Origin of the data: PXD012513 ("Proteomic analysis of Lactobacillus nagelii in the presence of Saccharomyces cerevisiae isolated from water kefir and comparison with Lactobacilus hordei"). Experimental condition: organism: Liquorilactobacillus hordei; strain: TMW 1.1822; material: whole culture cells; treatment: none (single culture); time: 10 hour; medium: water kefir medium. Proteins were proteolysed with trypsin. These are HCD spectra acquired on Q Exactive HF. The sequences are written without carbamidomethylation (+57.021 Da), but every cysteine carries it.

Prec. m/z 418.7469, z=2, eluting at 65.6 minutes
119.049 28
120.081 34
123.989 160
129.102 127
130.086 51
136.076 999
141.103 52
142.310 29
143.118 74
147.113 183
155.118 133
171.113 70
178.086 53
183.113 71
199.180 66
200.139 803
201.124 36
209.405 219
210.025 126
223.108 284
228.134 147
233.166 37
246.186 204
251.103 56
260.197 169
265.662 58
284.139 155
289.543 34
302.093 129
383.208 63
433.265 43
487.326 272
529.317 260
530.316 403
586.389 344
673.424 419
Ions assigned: y1 +K (147.113) | y2 +L (260.197) | y5 +GGI (487.326) | y6 +V (586.389) | y7 +S (673.424) | b2 +YS (251.103) | y1-H2O (129.102) | y1-NH3 (130.086) | a2 (223.108) | int. GI-CO (143.118) | int. GI (171.113) | int. GGI (228.134) | Y immonium (136.076)
Best hit: YSVGGILK
Reliability: 0.99
Mods: none
Molecular formula: C39H65N9O11
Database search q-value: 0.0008
Observed mass: 835.479 Da
Order taken from the database: G4-I6